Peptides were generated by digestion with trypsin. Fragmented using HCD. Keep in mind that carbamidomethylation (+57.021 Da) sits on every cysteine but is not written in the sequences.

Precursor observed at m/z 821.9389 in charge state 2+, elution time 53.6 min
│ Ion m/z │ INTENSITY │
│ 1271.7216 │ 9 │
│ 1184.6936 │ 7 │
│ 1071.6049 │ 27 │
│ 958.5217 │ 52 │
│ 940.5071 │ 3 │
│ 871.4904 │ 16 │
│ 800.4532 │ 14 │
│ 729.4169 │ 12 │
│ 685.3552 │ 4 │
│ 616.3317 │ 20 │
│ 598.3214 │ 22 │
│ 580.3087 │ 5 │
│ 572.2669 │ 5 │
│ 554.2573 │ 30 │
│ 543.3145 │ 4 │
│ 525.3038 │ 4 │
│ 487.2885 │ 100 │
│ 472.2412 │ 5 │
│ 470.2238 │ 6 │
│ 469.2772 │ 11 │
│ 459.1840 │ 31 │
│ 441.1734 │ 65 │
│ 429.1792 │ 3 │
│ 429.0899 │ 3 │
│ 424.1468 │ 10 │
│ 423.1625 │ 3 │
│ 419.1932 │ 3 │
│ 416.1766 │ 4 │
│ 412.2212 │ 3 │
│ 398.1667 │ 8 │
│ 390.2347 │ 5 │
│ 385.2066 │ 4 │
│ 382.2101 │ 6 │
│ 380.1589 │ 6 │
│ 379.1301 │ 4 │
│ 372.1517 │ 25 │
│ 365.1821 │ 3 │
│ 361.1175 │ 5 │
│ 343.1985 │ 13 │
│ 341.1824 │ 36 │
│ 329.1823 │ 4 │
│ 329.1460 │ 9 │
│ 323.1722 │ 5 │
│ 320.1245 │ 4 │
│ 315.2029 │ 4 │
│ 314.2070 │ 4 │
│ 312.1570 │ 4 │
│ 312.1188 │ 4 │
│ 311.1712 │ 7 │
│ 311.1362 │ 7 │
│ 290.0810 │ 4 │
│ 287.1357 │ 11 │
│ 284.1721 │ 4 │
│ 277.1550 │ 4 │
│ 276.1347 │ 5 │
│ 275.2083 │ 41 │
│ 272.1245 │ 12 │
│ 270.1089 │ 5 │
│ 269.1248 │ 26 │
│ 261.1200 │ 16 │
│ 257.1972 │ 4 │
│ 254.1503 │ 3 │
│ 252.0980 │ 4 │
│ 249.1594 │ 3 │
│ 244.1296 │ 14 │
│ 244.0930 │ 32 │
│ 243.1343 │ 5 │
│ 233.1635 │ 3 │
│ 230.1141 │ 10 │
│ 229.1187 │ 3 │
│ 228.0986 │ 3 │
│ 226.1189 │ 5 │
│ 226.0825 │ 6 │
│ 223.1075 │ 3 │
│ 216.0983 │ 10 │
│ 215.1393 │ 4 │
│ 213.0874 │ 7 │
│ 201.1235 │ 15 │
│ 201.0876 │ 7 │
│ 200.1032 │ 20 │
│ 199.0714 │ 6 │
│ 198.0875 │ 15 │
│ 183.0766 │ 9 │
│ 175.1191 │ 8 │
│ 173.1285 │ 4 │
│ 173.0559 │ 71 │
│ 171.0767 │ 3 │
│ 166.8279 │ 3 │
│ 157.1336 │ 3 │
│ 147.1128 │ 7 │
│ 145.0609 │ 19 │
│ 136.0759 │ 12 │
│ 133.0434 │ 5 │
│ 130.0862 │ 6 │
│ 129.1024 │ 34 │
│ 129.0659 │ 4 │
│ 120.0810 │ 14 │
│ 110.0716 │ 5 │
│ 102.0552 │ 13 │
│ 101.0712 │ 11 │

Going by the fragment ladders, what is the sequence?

The precursor sits at m/z 821.9389 with charge 2+, so the neutral mass is 1641.863 Da.

y ladder, read from the C-terminal end, beginning with water plus a proton (19.018):
y1 147.1128: +128.0950 = K
y2 275.2083: +128.0955 = K
y3 390.2347: +115.0264 = D
y4 487.2885: +97.0538 = P
y5 616.3317: +129.0432 = E
y6 729.4169: +113.0852 = L/I
y7 800.4532: +71.0363 = A
y8 871.4904: +71.0372 = A
y9 958.5217: +87.0313 = S
y10 1071.6049: +113.0832 = L/I
y11 1184.6936: +113.0887 = L/I
y12 1271.7216: +87.0280 = S
What is left from the last y ion to MH+: 371.15 = a gap, left open

b series, read from the N-terminus, beginning at a proton (1.007):
b(n) 173.0559: +172.0486 = tentatively D + G, order unknown
b(n) 244.0930: +71.0371 = A
b(n) 372.1517: +128.0587 = Q
b(n) 459.1840: +87.0323 = S
b(n) 572.2669: +113.0829 = L/I
b(n) 685.3552: +113.0883 = L/I

What the steps support is [gap 172.0486]AQSLLSAALEPDKK; they leave the rest open. Read L as L or I.

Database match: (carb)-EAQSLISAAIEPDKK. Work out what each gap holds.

(carb)-E weighs 172.048, for the gap of 172.0486.
Total: 1641.857 Da calculated, 1641.863 Da from the precursor.

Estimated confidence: 99%
Fragment matches: {"imm Q": 101.0712, "imm E": 102.0552, "y1-H2O": 129.1024, "y1-NH3": 130.0862, "a1": 145.0609, "y1": 147.1128, "b1": 173.0559, "int(SL-CO)": 173.1285, "int(AQ)": 200.1032, "int(SL)": 201.1235, "int(PD)": 213.0874, "int(IE-CO)": 215.1393, "a2": 216.0983, "b2-H2O": 226.0825, "int(SAA)": 230.1141, "int(IE)": 243.1343, "b2": 244.0930, "int(DK)": 244.1296, "y2-H2O": 257.1972, "int(AQS-H2O)": 269.1248, "y2": 275.2083, "int(AQS)": 287.1357, "int(QSL-H2O)": 311.1712, "int(SLI)": 314.2070, "int(QSL)": 329.1823, "int(PDK)": 341.1824, "int(ISAA)": 343.1985, "b3": 372.1517, "int(AAIE)": 385.2066, "y3": 390.2347, "b4-H2O": 441.1734, "b4": 459.1840, "y4-H2O": 469.2772, "int(EPDK)": 470.2238, "y4": 487.2885, "b5-H2O": 554.2573, "b5": 572.2669, "y5-H2O": 598.3214, "y5": 616.3317, "b6": 685.3552, "y6": 729.4169, "y7": 800.4532, "y8": 871.4904, "y9-H2O": 940.5071, "y9": 958.5217, "y10": 1071.6049, "y11": 1184.6936, "y12": 1271.7216}